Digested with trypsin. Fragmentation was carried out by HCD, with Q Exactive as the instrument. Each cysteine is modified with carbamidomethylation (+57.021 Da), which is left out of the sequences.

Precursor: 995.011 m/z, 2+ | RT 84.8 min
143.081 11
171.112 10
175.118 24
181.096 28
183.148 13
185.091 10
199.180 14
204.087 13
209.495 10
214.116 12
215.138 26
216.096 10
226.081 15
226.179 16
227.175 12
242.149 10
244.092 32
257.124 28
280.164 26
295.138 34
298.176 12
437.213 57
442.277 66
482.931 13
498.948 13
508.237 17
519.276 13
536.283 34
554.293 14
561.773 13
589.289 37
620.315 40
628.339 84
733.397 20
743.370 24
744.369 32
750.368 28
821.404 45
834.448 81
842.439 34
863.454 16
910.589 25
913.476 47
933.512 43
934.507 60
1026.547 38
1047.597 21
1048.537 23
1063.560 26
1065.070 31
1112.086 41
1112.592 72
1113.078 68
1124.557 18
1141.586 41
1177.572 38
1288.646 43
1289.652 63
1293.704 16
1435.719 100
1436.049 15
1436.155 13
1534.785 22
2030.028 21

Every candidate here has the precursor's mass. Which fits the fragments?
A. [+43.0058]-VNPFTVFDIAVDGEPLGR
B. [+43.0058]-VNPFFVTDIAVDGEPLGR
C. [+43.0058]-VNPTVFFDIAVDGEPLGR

[+43.0058]-VNPTVFFDIAVDGEPLGR, choice C. Series b and y, matched ions: 11 for A, 10 for B and 14 for C.

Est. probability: 85%
Fragment ions:
mz,ion
1435.719,y(13)
628.339,y(6)
442.277,y(4)
1289.652,y(12) iso1
437.213,b(4)-H2O
913.476,y(9)
1288.646,y(12)
1141.586,y(11)
1026.547,y(10)
536.283,b(5)-H2O
842.439,y(8)
257.124,b(2)
280.164,int PTV-H2O
175.118,y(1)
743.370,y(7)
1534.785,y(14)
1124.557,y(11)-NH3
554.293,b(5)
298.176,int PTV
143.081,b(1)